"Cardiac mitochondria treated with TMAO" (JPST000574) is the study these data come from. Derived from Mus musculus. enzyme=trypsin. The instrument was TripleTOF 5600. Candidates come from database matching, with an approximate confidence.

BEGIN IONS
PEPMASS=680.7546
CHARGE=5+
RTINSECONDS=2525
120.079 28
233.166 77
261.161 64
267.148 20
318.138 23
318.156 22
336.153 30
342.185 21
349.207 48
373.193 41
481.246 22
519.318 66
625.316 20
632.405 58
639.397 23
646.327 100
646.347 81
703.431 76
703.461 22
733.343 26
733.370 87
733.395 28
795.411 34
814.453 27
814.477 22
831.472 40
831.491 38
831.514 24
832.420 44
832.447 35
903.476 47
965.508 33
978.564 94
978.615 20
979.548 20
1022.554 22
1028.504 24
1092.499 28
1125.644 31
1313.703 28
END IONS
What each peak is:
646.327,y(5)
733.370,y(6)
832.447,y(7)
903.476,y(8)
1022.554,b(10)
1313.703,y(12)-H2O
342.185,internal-PPF
120.079,immonium F
First choice: LKPPFPADVGVFGC(cam)PTTVANVETVAVSPTIC(cam)R (prob. 60%)
Neutral mass: 3398.737 Da